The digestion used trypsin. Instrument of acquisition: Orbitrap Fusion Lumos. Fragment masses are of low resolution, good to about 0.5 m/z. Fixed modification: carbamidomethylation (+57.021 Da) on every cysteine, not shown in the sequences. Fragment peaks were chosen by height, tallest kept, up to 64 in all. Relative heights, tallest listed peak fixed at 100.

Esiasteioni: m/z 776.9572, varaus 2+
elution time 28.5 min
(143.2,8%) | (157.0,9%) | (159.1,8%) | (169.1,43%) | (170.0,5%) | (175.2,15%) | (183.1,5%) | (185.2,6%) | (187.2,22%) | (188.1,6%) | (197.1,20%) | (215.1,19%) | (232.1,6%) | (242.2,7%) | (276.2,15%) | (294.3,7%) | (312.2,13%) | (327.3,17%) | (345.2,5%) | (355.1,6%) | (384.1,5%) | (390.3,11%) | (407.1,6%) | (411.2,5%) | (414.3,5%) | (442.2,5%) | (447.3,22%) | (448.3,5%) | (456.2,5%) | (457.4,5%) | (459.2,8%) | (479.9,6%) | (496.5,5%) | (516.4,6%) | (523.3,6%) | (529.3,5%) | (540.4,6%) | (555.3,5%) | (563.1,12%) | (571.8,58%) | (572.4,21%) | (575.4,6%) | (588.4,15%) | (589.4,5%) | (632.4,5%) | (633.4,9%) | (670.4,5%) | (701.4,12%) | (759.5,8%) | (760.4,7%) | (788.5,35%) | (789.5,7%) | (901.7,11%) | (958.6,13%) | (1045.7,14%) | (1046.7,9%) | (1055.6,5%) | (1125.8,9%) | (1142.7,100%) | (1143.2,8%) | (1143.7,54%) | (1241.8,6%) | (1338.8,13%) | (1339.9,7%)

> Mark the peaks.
[(175.2, "y1"), (232.1, "y2"), (459.2, "y4"), (588.4, "y5"), (701.4, "y6"), (788.5, "y7"), (901.7, "y8"), (958.6, "y9"), (479.9, "y9(2+)"), (1045.7, "y10"), (523.3, "y10(2+)"), (1142.7, "y11"), (571.8, "y11(2+)"), (1241.8, "y12"), (1338.8, "y13"), (215.1, "b2"), (312.2, "b3"), (411.2, "b4"), (1125.8, "y11-17"), (563.1, "y11-18(2+)"), (197.1, "b2-18"), (294.3, "b3-18"), (187.2, "a2"), (589.4, "y5 13C"), (789.5, "y7 13C"), (1046.7, "y10 13C"), (1339.9, "y13 13C")]

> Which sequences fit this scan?
TLPVPSGISIEVKGR
ID confidence: 99%

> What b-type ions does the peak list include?
b2, b3 and b4.

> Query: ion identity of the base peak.
The ion at m/z 1142.7 is y11, corresponding to the last 11 residues (PSGISIEVKGR), charge 1+.

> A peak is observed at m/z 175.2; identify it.
m/z 175.2 is due to y1, that is, the last residue (R), charge 1+.

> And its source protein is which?
Large ribosomal subunit protein uL6 alpha-beta domain-containing protein (CHLRE_12g494050v5, A8JDP4), residues 9 to 23.